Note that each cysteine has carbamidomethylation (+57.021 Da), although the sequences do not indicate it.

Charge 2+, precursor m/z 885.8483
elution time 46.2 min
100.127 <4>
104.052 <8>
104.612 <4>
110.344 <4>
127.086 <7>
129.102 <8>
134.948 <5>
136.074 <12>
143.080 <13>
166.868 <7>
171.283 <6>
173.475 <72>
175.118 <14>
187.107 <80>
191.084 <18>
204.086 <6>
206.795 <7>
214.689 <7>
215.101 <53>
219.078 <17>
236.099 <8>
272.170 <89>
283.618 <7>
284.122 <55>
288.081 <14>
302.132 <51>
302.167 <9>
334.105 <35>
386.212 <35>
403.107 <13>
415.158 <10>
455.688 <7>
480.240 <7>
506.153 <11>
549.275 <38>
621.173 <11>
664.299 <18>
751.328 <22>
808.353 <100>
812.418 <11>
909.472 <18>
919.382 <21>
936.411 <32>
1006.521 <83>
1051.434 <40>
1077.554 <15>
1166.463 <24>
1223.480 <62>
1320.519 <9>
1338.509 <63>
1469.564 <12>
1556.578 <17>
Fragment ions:
  104.052 imm(M)
  136.074 imm(Y)
  175.118 y1
  187.107 a2
  191.084 int(SM-CO)
  215.101 b2
  219.078 int(SM)
  272.170 y2
  284.122 b3-H2O
  288.081 int(DGD)
  302.132 b3
  334.105 int(SMD)
  386.212 y3
  403.107 int(DGDD)
  415.158 b4-H2O
  549.275 y4
  664.299 y5
  751.328 y6
  808.353 y7
  919.382 y8-NH3
  936.411 y8
  1051.434 y9
  1166.463 y10
  1223.480 y11
  1338.509 y12
  1556.578 y14
Ranking:
1) DVSMDGDDQGSDYNPR - confident, 99%
Modified residues: none
Elemental formula: C69H103N21O32S
Precursor mass error: +1.2 ppm
Order taken from the database: D1-V2

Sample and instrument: Material from Labeo rohita was analysed. SDS lysis, FASP trypsin digestion, C18 tip cleanup; 1 ug peptides on Easy-nLC 1200 with Orbitrap Fusion, 120 min gradient, DDA, label-free quantification. Recorded for this sample: material: intestine tissue; treatment: vehicle (PBS injection); time: 48 hours post infection. The digestion used trypsin. Acquisition details: instrument Orbitrap Fusion, fragmentation HCD.